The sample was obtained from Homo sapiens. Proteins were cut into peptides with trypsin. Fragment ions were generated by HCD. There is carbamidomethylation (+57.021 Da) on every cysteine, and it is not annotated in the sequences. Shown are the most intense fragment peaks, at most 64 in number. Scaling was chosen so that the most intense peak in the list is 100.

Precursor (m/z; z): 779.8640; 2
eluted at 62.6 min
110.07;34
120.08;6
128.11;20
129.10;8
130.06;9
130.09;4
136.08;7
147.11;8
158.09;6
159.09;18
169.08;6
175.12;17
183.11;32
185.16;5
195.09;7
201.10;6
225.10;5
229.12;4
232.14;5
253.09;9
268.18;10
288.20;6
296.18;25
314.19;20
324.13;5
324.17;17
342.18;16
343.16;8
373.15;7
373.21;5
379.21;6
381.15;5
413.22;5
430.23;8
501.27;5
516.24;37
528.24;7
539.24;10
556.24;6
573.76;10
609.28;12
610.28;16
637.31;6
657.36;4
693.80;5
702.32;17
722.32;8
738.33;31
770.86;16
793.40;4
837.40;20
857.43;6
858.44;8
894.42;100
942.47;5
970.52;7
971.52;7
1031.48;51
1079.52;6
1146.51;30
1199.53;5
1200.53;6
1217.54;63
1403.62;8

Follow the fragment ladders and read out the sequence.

Precursor record: m/z 779.8640 | charge 2+ | neutral mass 1557.713 Da.

With water plus a proton (19.018) as the starting point, the y ladder from the C-terminus reads:
y1 175.12: +156.10 = R
y2 232.14: +57.02 = G
y3 379.21: +147.07 = F
y4 539.24: +160.03 = C(+57.02)
y5 610.28: +71.04 = A
y6 738.33: +128.05 = Q
y7 837.40: +99.07 = V
y8 894.42: +57.02 = G
y9 1031.48: +137.06 = H
y10 1146.51: +115.03 = D
y11 1217.54: +71.03 = A
y12 1403.62: +186.08 = W
Gap between the last y ion and the whole peptide (MH+): 155.10 = L/I with the terminal +42.01

With a proton (1.007) as the starting point, the b ladder from the N-terminus reads:
b? 342.18: +341.17 = an unassigned stretch
b? 413.22: +71.04 = A
b? 528.24: +115.02 = D
b? 722.32: +194.08 = perhaps G + H (order unknown)

This spectrum was matched to [Acetyl]-LWADHGVQACFGR, which has a computed mass of 1557.715 Da. Telling L from I takes more than these masses.

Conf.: 0.99
Explained peaks:
H immonium 110.07
F immonium 120.08
a1 128.11
y1-NH3 158.09
W immonium 159.09
y1 175.12
HG internal 195.09
DH-CO internal 225.10
y2 232.14
DH internal 253.09
a2 314.19
ADH internal 324.13
b2-H2O 324.17
b2 342.18
WAD internal 373.15
y3 379.21
ADHG internal 381.15
b3 413.22
y9++ 516.24
b4 528.24
y4 539.24
y10++ 573.76
y11++ 609.28
y5 610.28
y12-NH3++ 693.80
y12++ 702.32
b6 722.32
y6 738.33
parent-H2O++ 770.86
y7 837.40
y8 894.42
y9 1031.48
y10 1146.51
y11-H2O 1199.53
y11-NH3 1200.53
y11 1217.54
y12 1403.62